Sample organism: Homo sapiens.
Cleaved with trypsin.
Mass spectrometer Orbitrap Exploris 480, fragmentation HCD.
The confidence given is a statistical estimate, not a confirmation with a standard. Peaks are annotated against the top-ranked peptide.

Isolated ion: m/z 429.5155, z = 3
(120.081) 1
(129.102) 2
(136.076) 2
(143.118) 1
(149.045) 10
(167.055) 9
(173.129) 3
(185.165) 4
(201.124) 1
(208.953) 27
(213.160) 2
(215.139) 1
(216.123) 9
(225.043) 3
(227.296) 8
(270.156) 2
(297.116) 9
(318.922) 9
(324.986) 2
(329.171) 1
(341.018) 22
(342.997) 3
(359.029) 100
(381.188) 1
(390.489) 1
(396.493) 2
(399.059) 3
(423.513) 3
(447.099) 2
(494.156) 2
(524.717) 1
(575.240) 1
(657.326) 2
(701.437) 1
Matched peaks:
- 215.139: y2+
- 381.188: b4+
- 423.513: parent-H2O+++
Call: HTAAPTDPADGPV with a calcium ion in place of two protons (+37.947 Da) (unlocalised)
ID confidence: 40%
Measured neutral mass: 1285.525 Da